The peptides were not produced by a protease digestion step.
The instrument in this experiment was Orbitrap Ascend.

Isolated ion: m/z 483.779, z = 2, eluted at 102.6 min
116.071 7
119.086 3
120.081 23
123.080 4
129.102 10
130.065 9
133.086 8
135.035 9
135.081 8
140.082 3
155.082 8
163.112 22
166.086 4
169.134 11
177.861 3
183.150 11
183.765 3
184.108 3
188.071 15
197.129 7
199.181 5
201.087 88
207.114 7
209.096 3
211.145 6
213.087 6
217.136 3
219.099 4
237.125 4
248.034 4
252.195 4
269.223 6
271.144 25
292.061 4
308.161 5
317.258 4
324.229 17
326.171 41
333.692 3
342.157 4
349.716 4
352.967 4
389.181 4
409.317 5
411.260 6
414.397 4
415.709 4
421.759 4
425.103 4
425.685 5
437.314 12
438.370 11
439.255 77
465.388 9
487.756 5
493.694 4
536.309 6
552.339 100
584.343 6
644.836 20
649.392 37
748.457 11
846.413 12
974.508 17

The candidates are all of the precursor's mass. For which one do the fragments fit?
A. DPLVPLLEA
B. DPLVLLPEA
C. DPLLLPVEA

C, DPLLLPVEA.

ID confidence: 0.99
Peaks accounted for: b(5) = 552.339 | y(2)-18 = 201.087 | b(4) = 439.255 | b(3) = 326.171 | b(6) = 649.392 | int PLL = 324.229 | int PLLL = 437.314 | b(7) = 748.457 | int PL-28 = 183.150 | int PV-28 = 169.134 | int PV = 197.129 | int PL = 211.145 | b(2) = 213.087 | a(4) = 411.260 | b(3)-18 = 308.161 | y(2) = 219.099